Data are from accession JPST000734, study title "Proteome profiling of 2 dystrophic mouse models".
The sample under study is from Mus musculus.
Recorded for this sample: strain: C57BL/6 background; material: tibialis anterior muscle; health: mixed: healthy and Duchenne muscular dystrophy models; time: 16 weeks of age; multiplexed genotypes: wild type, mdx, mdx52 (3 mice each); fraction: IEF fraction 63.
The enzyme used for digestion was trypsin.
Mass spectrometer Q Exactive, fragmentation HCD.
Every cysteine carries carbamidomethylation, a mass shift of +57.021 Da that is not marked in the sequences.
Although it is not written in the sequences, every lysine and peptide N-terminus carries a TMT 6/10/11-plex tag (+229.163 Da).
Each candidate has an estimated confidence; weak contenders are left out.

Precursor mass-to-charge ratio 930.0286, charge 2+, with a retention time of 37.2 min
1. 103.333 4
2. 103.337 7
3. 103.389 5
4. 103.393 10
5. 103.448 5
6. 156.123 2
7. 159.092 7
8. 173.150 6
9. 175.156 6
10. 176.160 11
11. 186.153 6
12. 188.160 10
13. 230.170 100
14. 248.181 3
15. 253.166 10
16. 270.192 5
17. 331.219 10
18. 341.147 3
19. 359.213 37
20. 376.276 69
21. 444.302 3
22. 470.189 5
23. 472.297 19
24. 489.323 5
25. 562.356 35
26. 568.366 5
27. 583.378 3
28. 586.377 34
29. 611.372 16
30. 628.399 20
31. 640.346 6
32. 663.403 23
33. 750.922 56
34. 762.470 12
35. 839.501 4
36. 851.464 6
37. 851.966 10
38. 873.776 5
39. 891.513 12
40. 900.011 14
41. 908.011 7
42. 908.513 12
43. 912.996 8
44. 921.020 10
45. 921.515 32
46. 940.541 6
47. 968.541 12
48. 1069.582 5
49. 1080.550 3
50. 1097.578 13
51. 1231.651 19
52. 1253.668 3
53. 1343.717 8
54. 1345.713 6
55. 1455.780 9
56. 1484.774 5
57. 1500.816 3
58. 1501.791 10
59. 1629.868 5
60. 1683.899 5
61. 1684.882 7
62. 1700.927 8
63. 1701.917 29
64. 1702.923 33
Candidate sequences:
* ELRPNEEVTWK	very high
Chemical formula: C78[13C]8H137N19[15N]2O24
Precursor mass error: +3.9 ppm
Bonds covered: 9 of 10
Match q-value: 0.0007
Taxon: Mus musculus
Observed mass: 1858.043 Da
Residues the ladder does not order: P4-N5
Peaks accounted for:
ion	m/z
tag ion	230.170
y1	376.276
y10²⁺	750.922
b1	359.213
y2	562.356
parent-NH3²⁺	921.515
y3	663.403
b3	628.399
b2	472.297
y8	1231.651
b3-NH3	611.372
b7	1097.578
b6	968.541
y5	891.513
y4	762.470
parent-H2O²⁺	921.020
a1	331.219
immonium W	159.092
b9-H2O²⁺	640.346
a6	940.541
a7	1069.582
internal-LR	270.192
internal-PNEE	470.189
b5	839.501
internal-PNE	341.147
b7-NH3	1080.550
a2	444.302